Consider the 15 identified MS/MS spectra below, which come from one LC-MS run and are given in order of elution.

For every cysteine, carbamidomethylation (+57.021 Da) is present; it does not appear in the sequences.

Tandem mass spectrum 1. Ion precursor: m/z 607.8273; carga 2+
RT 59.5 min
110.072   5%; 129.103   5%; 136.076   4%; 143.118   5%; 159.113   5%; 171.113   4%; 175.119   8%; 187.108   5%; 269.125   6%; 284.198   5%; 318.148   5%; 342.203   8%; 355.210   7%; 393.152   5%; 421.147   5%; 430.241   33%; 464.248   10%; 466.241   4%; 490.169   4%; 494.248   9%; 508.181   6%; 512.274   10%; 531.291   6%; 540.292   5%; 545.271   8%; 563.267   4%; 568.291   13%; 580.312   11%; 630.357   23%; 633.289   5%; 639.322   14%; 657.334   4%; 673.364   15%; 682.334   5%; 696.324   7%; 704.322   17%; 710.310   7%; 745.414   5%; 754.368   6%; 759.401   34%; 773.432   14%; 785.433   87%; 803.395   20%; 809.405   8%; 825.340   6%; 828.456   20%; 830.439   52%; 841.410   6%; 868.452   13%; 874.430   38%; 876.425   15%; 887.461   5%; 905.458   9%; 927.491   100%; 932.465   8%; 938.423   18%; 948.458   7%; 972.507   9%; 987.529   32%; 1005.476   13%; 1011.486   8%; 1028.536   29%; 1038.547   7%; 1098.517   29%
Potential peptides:
  SVTPAEVNELR, 0.99
Calculated monoisotopic mass: 1213.6303 Da; Bond coverage: 7 of 10; Neutral mass: 1213.640 Da; Residues the ladder does not order: S1-V2, N8-L10
Assigned peaks: 927.491 is y8, 830.439 is y7, 759.401 is y6, 1028.536 is y9, 630.357 is y5, 464.248 is y8^2, 175.119 is y1, 531.291 is y4, 187.108 is b2, 159.113 is a2
Likely co-fragmented peptide: GIEQAVQSHAVAEEEAR (3+), giving 171.113 is b2, 633.289 is y5, 704.322 is y6, 803.395 is y7, 874.430 is y8, 1011.486 is y9, 1098.517 is y10

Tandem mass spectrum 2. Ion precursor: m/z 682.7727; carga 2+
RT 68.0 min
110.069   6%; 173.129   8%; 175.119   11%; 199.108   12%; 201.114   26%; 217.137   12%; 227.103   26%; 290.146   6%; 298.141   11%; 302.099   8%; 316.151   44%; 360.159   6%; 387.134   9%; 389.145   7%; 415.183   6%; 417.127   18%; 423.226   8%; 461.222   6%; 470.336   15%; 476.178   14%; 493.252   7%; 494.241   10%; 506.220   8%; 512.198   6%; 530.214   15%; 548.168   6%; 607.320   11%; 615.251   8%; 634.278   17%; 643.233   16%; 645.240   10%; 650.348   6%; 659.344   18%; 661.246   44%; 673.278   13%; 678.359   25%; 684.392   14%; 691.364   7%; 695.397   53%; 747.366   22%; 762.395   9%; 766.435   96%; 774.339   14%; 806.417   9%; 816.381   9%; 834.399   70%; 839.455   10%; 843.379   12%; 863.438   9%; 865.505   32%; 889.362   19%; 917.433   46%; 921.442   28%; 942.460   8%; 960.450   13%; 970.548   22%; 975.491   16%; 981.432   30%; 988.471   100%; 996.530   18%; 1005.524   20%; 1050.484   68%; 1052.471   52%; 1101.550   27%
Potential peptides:
  MLDDGEIDCPEA, 0.90
Calculated monoisotopic mass: 1363.5272 Da; Bond coverage: 5 of 11; Neutral mass: 1363.531 Da; Residues the ladder does not order: M1-D3, D4-E6, P10-A12
Assigned peaks: 316.151 is y3, 661.246 is b6, 889.362 is b8, 643.233 is b6-H2O, 774.339 is b7, 476.178 is y4, 217.137 is a2, 298.141 is y3-H2O, 360.159 is b3
Likely co-fragmented peptide: LGHADLAQDEMVAGGGHIVR (3+), giving 175.119 is y1, 607.320 is b6, 678.359 is b7, 695.397 is y7, 766.435 is y8, 806.417 is b8, 865.505 is y9, 921.442 is b9, 1050.484 is b10

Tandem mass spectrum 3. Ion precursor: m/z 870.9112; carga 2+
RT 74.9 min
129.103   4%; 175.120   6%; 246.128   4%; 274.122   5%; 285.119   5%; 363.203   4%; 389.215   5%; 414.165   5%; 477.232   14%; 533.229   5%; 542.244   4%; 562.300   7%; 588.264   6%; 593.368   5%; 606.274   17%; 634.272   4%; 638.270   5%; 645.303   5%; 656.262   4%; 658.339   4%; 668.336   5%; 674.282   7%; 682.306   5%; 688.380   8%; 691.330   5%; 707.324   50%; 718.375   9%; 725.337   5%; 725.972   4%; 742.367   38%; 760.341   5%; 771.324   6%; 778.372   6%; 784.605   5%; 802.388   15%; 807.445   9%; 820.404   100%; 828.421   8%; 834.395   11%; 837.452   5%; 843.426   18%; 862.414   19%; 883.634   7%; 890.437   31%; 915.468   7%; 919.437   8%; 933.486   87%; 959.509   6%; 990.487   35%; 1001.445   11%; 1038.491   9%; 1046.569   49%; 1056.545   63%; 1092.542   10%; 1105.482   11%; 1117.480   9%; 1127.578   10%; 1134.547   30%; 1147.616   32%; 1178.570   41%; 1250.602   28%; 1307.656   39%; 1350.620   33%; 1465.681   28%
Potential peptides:
  FSGVSEGASVEETQWK, 0.90
Calculated monoisotopic mass: 1739.8002 Da; Bond coverage: 6 of 15; Neutral mass: 1739.808 Da; Residues the ladder does not order: F1-G3, S5-E6, G7-S9, V10-E11, T13-K16
Assigned peaks: 1350.620 is y12, 1134.547 is y10, 802.388 is y6-H2O, 919.437 is y7, 562.300 is y4, 725.337 is y13^2, 691.330 is y5, 274.122 is b3-H2O, 129.103 is y1-H2O
Likely co-fragmented peptide: NSTECTLILTEGDSAK (2+), giving 477.232 is y5, 606.274 is y6, 820.404 is y8, 933.486 is y9, 1046.569 is y10, 1147.616 is y11

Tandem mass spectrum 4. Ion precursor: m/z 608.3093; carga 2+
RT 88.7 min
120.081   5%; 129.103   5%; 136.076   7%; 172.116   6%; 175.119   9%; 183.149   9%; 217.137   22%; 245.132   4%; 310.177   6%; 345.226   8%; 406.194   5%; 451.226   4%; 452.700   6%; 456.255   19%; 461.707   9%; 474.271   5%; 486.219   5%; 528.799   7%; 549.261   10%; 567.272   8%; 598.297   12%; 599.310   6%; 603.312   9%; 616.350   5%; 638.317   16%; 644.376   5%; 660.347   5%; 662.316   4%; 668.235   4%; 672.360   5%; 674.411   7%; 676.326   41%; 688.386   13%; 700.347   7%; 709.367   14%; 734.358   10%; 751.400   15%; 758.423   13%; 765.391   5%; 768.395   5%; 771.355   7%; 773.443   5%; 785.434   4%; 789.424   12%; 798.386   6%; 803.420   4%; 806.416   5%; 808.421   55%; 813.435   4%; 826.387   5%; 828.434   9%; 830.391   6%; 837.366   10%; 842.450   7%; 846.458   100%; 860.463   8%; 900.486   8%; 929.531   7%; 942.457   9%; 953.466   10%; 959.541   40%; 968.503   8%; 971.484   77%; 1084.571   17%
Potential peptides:
  MLYGLAQEYK, 0.99
Calculated monoisotopic mass: 1214.6005 Da; Bond coverage: 6 of 9; Neutral mass: 1214.604 Da; Residues the ladder does not order: A6-E8, Y9-K10
Assigned peaks: 971.484 is y8, 808.421 is y7, 217.137 is a2, 1084.571 is y9, 638.317 is y5, 751.400 is y6, 953.466 is y8-H2O, 136.076 is immonium Y, 310.177 is y2, 129.103 is y1-H2O, 245.132 is b2

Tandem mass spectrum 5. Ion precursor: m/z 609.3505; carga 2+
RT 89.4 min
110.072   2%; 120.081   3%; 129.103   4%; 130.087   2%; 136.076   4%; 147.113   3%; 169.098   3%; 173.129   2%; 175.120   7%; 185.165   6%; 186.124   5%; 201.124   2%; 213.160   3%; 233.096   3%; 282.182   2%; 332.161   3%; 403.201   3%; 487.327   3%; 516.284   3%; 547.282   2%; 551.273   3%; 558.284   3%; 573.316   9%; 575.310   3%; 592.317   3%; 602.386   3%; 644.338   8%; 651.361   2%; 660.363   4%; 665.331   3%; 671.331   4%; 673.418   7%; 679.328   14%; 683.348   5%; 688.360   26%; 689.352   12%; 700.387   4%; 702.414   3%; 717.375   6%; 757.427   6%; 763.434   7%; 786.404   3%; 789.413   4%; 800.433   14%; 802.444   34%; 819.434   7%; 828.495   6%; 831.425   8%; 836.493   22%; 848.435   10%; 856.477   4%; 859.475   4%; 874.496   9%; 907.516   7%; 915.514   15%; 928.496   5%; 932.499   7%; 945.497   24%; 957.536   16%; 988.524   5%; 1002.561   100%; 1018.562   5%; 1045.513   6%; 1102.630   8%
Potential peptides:
  NVPAYALQITK, 0.90
Calculated monoisotopic mass: 1216.6816 Da; Bond coverage: 5 of 10; Neutral mass: 1216.686 Da; Residues the ladder does not order: N1-P3, L7-T10
Assigned peaks: 836.493 is y7, 673.418 is y6, 907.516 is y8, 186.124 is a2, 129.103 is y1-H2O, 136.076 is immonium Y, 602.386 is y5, 147.113 is y1, 130.087 is y1-NH3

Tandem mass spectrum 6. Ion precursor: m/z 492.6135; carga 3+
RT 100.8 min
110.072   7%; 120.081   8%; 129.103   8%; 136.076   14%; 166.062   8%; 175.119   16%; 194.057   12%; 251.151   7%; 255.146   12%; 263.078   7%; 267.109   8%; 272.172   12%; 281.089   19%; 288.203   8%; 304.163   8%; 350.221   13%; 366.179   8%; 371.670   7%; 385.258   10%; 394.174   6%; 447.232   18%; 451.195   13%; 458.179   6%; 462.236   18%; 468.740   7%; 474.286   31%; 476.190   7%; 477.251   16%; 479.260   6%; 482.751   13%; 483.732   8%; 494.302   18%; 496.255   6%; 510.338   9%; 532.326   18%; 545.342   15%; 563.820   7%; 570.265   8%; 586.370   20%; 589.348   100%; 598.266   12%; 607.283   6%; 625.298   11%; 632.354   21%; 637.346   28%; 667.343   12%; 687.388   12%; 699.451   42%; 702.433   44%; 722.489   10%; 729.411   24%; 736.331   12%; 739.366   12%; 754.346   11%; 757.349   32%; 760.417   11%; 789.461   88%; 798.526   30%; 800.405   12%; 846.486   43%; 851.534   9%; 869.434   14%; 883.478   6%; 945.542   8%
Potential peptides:
  EHASSLELVHIIK, 0.90
Calculated monoisotopic mass: 1474.8144 Da; Bond coverage: 4 of 12; Neutral mass: 1474.819 Da; Residues the ladder does not order: E1-H2, A3-L6, L8-V9, H10-K13
Assigned peaks: 736.331 is b7-H2O, 754.346 is b7, 625.298 is b6, 722.489 is y6, 510.338 is y4, 851.534 is y7, 129.103 is y1-H2O, 267.109 is b2, 110.072 is immonium H, 607.283 is b6-H2O

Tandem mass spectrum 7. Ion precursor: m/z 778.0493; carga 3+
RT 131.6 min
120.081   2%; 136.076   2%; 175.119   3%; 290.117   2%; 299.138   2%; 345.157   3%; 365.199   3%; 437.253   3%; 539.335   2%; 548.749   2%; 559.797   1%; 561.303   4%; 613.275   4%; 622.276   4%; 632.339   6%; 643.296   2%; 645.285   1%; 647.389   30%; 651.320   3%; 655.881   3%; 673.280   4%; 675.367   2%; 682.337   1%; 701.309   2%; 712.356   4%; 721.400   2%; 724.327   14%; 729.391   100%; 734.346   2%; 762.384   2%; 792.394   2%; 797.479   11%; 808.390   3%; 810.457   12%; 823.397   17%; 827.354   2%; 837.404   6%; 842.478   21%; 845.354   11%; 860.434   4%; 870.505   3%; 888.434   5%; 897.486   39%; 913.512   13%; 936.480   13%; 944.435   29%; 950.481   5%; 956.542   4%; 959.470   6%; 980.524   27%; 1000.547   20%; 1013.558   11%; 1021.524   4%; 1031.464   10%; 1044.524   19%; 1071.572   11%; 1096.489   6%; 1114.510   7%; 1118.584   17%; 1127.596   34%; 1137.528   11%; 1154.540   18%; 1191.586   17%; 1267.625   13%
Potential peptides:
  FDCHLTAVSTEASALPASVAER, 0.99
Calculated monoisotopic mass: 2331.1165 Da; Bond coverage: 12 of 21; Neutral mass: 2331.126 Da; Residues the ladder does not order: F1-L5, T6-A7, T10-E11, S18-E21
Assigned peaks: 729.391 is y7, 944.435 is b8, 842.478 is y8, 1000.547 is y10, 913.512 is y9, 1071.572 is y11, 845.354 is b7, 1031.464 is b9, 1114.510 is b10-H2O, 632.339 is y6, 673.280 is b5, 622.276 is b11-H2O^2, 561.303 is y5, 712.356 is y7-NH3, 175.119 is y1, 365.199 is y7^2, 827.354 is b7-H2O, 120.081 is immonium F, 701.309 is b13-H2O^2, 645.285 is a5
Likely co-fragmented peptide: FSQFM[Oxidation]SYPIYVR (2+), giving 437.253 is y3, 647.389 is y5, 810.457 is y6, 897.486 is y7, 1044.524 is y8, 1191.586 is y9

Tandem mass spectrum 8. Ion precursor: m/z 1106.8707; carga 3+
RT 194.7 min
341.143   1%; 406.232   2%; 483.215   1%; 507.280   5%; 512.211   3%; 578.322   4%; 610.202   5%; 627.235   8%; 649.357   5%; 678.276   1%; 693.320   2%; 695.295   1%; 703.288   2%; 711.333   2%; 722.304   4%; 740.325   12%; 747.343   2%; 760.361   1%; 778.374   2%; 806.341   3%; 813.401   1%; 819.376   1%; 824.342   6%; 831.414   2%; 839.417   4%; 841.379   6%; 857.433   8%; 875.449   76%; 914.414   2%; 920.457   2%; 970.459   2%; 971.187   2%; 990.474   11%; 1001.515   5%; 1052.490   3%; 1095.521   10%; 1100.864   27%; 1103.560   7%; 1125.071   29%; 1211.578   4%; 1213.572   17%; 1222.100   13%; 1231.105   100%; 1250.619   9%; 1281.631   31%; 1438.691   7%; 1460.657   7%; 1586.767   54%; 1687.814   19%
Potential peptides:
  QTEGNNLTPDSCSRPLGLQFLDPEAATGTTK, 0.90
Calculated monoisotopic mass: 3317.5834 Da; Bond coverage: 13 of 30; Neutral mass: 3317.590 Da; Residues the ladder does not order: Q1-L7, P9-D10, S11-G17, L18-Q19, P23-E24, G28-T30
Assigned peaks: 1231.105 is y23^2, 875.449 is y9, 1586.767 is b30^2, 1281.631 is y24^2, 1125.071 is y21^2, 1100.864 is prec-H2O^3, 1213.572 is b22-H2O^2, 1222.100 is y23-H2O^2, 740.325 is b7-NH3, 990.474 is y10, 1250.619 is y12, 627.235 is b6-NH3, 857.433 is y9-H2O, 1103.560 is y11, 841.379 is b8-NH3, 507.280 is y5, 649.357 is y7, 578.322 is y6, 512.211 is b5-H2O, 703.288 is internal PDSCSR, 406.232 is y4, 914.414 is b17^2, 341.143 is b3-H2O

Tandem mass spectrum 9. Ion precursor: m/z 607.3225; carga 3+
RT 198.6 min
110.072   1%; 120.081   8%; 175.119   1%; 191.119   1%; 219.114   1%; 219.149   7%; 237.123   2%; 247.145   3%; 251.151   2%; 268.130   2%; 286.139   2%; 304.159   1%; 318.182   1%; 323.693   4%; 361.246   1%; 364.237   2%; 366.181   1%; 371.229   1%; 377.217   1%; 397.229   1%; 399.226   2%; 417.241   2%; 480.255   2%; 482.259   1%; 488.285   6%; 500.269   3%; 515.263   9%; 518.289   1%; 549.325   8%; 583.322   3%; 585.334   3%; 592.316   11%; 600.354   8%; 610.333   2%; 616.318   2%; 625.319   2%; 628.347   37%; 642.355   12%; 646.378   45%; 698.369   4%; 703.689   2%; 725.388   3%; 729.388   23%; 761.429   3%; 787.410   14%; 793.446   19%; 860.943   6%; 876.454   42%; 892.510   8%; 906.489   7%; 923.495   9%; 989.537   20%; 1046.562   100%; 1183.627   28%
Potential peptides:
  VFAFATHGLFSGPAIER, 0.99
Calculated monoisotopic mass: 1818.9417 Da; Bond coverage: 14 of 16; Neutral mass: 1818.946 Da; Residues the ladder does not order: F4-T6
Assigned peaks: 1046.562 is y10, 876.454 is y8, 1183.627 is y11, 729.388 is y7, 989.537 is y9, 787.410 is y15^2, 642.355 is y6, 592.316 is y11^2, 515.263 is y10-NH3^2, 120.081 is immonium F, 219.149 is a2, 488.285 is y4, 860.943 is y16^2, 585.334 is y5, 247.145 is b2, 625.319 is y6-NH3, 417.241 is y3, 219.114 is internal FA, 110.072 is immonium H, 175.119 is y1, 366.181 is internal FAF, 318.182 is b3, 304.159 is y2, 191.119 is internal FA-CO

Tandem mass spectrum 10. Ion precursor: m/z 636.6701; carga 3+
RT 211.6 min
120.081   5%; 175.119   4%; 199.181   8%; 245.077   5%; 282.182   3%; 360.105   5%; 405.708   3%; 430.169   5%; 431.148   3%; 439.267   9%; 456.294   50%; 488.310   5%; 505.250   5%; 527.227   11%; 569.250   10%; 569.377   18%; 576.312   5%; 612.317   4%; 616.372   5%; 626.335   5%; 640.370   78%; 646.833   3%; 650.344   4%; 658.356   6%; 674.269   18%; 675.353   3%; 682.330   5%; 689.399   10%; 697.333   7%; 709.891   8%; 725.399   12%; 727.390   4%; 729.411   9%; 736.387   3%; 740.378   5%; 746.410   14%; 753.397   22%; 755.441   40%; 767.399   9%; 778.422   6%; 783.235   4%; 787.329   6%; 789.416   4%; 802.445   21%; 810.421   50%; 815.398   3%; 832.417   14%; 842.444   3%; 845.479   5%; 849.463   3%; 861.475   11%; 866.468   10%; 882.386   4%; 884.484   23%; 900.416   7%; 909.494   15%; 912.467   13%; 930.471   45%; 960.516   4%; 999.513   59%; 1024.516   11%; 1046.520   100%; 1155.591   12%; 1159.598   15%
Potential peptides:
  HM[Oxidation]LELLGVDEDALPALR, 0.99
Calculated monoisotopic mass: 1906.9822 Da; Bond coverage: 9 of 16; Neutral mass: 1906.988 Da; Residues the ladder does not order: H1-E4, D11-A12, P14-L16
Assigned peaks: 999.513 is y9, 456.294 is y4, 810.421 is b7, 755.441 is y7, 884.484 is y8, 753.397 is b6, 569.377 is y5, 909.494 is b8, 1155.591 is y11, 725.399 is a6, 527.227 is b4, 1024.516 is b9, 689.399 is b6-CH4SO, 866.468 is y8-H2O, 439.267 is y4-NH3, 576.312 is b5-CH4SO, 360.105 is internal DED, 626.335 is y12-NH3^2, 960.516 is b9-CH4SO, 175.119 is y1, 405.708 is b7^2, 282.182 is internal ALP

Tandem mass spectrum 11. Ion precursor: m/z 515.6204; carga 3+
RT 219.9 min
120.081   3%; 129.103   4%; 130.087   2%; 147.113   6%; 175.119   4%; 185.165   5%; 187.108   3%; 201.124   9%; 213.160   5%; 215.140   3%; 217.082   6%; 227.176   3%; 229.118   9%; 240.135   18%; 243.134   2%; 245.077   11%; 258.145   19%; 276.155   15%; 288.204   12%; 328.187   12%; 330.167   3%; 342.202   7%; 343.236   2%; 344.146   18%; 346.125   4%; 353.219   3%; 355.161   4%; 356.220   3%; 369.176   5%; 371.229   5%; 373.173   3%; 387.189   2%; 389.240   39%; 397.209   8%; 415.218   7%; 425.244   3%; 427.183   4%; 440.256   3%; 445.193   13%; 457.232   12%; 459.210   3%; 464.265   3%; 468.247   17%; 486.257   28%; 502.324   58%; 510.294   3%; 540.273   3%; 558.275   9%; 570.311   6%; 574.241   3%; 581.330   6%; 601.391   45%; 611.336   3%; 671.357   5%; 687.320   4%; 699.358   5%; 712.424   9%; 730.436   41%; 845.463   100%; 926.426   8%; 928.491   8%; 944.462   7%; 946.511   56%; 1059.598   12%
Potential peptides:
  ASVLDITDEVILEK, 0.99
Calculated monoisotopic mass: 1543.8345 Da; Bond coverage: 11 of 13; Neutral mass: 1543.839 Da; Residues the ladder does not order: A1-V3
Assigned peaks: 845.463 is y7, 502.324 is y4, 946.511 is y8, 601.391 is y5, 730.436 is y6, 389.240 is y3, 486.257 is b5, 258.145 is b3, 240.135 is b3-H2O, 344.146 is internal DEV, 468.247 is b5-H2O, 276.155 is y2, 445.193 is internal DITD, 457.232 is internal DEVI, 328.187 is internal VLD, 1059.598 is y9, 245.077 is internal DE, 201.124 is internal LD-CO, 712.424 is y6-H2O, 229.118 is internal LD, 342.202 is internal LDI, 944.462 is b9, 415.218 is internal SVLD, 217.082 is internal TD, 581.330 is b6-H2O, 147.113 is y1, 371.229 is b4, 213.160 is internal VL, 185.165 is internal VL-CO, 346.125 is internal TDE, 129.103 is y1-H2O, 227.176 is internal IL, 215.140 is internal IT, 459.210 is internal ITDE, 356.220 is internal ILE, 330.167 is internal DIT, 187.108 is internal SV, 353.219 is b4-H2O, 130.087 is y1-NH3, 343.236 is a4, 243.134 is internal LE

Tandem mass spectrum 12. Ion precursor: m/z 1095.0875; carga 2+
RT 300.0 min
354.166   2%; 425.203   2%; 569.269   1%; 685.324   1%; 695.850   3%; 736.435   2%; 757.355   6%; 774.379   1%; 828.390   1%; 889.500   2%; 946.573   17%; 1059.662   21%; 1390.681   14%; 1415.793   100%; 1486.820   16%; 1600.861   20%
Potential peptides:
  QIEAFNAPGSDIPIFLLSTR, 0.90
Calculated monoisotopic mass: 2188.1528 Da; Bond coverage: 6 of 19; Neutral mass: 2188.160 Da; Residues the ladder does not order: Q1-F5, P8-D11, P13-I14, F15-R20
Assigned peaks: 1415.793 is y13, 1059.662 is y9, 1600.861 is y15, 946.573 is y8, 1486.820 is y14, 757.355 is b7-NH3, 425.203 is b4-NH3, 354.166 is b3-NH3, 736.435 is y6, 774.379 is b7, 685.324 is b6-H2O

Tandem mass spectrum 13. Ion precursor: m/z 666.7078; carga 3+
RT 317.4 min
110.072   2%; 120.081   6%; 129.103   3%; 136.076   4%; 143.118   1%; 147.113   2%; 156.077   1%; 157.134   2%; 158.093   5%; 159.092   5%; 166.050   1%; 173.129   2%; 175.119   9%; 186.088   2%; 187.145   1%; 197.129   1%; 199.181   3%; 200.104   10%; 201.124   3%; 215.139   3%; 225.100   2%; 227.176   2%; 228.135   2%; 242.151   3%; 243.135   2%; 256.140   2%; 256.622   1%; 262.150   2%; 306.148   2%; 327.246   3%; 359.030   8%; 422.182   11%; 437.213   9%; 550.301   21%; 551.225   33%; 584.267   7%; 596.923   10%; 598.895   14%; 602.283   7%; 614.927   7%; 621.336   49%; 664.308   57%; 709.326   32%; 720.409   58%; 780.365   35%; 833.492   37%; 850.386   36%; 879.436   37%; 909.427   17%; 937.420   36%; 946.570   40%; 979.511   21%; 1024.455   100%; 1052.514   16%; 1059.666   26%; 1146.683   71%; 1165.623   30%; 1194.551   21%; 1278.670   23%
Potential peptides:
  AQVESLSHSLLLVALFDR, 0.99
Calculated monoisotopic mass: 1997.0946 Da; Bond coverage: 10 of 17; Neutral mass: 1997.102 Da; Residues the ladder does not order: A1-Q2, V3-H8, F16-D17
Assigned peaks: 1146.683 is y10, 720.409 is y6, 621.336 is y5, 946.570 is y8, 833.492 is y7, 1165.623 is b11, 1059.666 is y9, 550.301 is y4, 200.104 is b2, 437.213 is y3, 175.119 is y1, 120.081 is immonium F, 158.093 is y1-NH3, 110.072 is immonium H

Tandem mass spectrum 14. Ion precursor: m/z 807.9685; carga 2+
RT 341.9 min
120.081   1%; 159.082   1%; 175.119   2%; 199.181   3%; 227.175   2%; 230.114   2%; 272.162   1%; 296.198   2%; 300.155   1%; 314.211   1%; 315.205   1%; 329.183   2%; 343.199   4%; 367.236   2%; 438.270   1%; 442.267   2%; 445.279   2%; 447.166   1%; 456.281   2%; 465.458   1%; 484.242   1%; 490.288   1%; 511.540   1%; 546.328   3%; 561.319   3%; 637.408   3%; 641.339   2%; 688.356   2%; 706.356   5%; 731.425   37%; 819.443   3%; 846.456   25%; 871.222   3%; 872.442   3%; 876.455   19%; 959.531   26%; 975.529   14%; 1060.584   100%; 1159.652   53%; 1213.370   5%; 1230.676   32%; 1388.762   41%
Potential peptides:
  ILSAAVTLDGLAAMLR, 0.99
Calculated monoisotopic mass: 1613.9175 Da; Bond coverage: 11 of 15; Neutral mass: 1613.922 Da; Residues the ladder does not order: G10-L11, A13-L15
Assigned peaks: 1060.584 is y10, 1159.652 is y11, 1388.762 is y14, 731.425 is y7, 1230.676 is y12, 959.531 is y9, 846.456 is y8, 343.199 is internal LSAA, 199.181 is a2, 561.319 is y5, 230.114 is internal SAA, 456.281 is b5, 227.175 is b2, 296.198 is b3-H2O, 367.236 is b4-H2O, 175.119 is y1, 329.183 is internal SAAV, 490.288 is y4, 438.270 is b5-H2O, 314.211 is b3, 272.162 is internal LSA

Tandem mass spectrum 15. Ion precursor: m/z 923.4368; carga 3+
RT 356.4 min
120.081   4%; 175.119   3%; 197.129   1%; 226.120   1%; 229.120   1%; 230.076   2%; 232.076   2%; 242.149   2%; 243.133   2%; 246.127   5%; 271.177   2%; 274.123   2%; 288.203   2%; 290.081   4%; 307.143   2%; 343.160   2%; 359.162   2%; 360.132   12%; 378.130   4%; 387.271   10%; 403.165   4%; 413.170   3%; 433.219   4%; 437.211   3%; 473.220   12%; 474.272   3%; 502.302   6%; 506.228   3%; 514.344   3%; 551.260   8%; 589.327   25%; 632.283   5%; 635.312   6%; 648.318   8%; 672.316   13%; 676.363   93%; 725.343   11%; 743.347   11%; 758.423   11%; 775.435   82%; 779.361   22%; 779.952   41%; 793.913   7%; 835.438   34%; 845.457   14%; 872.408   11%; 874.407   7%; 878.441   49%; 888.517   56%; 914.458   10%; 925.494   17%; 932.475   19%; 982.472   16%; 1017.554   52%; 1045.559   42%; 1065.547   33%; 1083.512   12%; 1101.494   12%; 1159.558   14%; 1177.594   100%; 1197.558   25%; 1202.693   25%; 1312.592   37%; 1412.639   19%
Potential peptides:
  ACQIQAAQETFDDLCELVSSDVLR, 0.99
Calculated monoisotopic mass: 2767.2793 Da; Bond coverage: 16 of 23; Neutral mass: 2767.289 Da; Residues the ladder does not order: A1-C2, Q5-A6, Q8-T10, F11-L14
Assigned peaks: 1177.594 is y10, 676.363 is y6, 775.435 is y7, 888.517 is y8, 1017.554 is y9, 589.327 is y5, 1159.558 is y10-H2O, 672.316 is b6, 1101.494 is b10, 360.132 is b3, 473.220 is b4, 743.347 is b7, 725.343 is b7-H2O, 387.271 is y3, 502.302 is y4, 246.127 is internal LC-CO, 378.130 is internal FDD, 403.165 is internal LCE, 120.081 is immonium F, 290.081 is internal CE, 175.119 is y1, 506.228 is internal QETF, 242.149 is internal QI, 274.123 is internal LC, 271.177 is y2-NH3, 232.076 is b2, 288.203 is y2, 243.133 is internal EL, 229.120 is internal DL

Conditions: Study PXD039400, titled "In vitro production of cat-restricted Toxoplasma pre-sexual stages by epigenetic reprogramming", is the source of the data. Organisms in this study: Homo sapiens and Toxoplasma gondii RH. Conditions of this sample: strain: RH AP2XII-1 mAID / AP2XI-2 mAID; material: infected human foreskin fibroblast cells; genotype: AP2XII-1 and AP2XI-2 conditional double knockdown (auxin-inducible degron); treatment: indole-3-acetic acid (AP2 depletion); time: 48 h; medium: DMEM with 10% fetal bovine serum. The proteins had been digested by trypsin. Data acquired on Q Exactive HF.